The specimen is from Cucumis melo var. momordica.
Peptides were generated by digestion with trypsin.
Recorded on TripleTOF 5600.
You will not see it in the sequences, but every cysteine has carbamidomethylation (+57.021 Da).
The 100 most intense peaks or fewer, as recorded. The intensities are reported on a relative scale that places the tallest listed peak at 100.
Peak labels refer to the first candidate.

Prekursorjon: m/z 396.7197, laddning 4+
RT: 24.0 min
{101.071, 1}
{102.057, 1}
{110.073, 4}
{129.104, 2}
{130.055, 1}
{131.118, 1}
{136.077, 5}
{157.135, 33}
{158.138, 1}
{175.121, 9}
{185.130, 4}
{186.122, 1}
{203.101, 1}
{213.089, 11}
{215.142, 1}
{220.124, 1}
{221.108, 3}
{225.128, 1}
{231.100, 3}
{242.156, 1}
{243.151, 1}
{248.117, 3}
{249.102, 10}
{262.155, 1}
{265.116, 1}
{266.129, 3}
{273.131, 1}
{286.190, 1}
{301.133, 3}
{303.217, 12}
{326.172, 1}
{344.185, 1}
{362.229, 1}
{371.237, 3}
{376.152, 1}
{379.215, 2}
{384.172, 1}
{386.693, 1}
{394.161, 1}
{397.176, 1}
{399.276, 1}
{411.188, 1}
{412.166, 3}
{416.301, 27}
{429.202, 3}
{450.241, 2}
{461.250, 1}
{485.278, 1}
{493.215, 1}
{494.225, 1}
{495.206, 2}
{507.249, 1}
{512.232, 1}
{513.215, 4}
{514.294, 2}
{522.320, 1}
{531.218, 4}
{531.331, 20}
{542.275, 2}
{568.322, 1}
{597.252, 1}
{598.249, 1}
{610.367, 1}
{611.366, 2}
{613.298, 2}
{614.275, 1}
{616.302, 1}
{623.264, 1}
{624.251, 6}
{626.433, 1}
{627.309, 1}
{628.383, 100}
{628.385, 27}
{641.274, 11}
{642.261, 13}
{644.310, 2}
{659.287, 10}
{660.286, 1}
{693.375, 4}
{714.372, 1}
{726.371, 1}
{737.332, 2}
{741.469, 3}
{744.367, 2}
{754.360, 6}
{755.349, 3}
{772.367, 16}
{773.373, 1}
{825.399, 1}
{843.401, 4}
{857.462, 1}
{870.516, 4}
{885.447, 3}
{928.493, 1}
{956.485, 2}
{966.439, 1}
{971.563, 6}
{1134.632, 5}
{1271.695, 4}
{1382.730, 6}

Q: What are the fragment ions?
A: imm Q at 101.071, imm E at 102.057, imm H at 110.073, imm Y at 136.077, a2 at 157.135, a2 13C at 158.138, y1 at 175.121, b2 at 185.130, int. PD at 213.089, int. TE at 231.100, int. QH at 266.129, y2-NH3 at 286.190, int. HY at 301.133, y2 at 303.217, int. LPD at 326.172, int. TEL at 344.185, y6-H2O++ at 362.229, y6++ at 371.237, int. LQH at 379.215, y3-NH3 at 399.276, y3 at 416.301, int. YTEL at 507.249, y4-NH3 at 514.294, y4 at 531.331, int. LQHY at 542.275, y5-H2O at 610.367, y5-NH3 at 611.366, y5 at 628.383, b6 at 714.372, y6 at 741.469, b7-H2O at 825.399, b7 at 843.401, y7 at 870.516, a8 at 928.493, b8 at 956.485, y8 at 971.563, y9 at 1134.632, y10 at 1271.695, y11-NH3 at 1382.730

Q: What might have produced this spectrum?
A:
* ALQHYTELPDIKR 0.99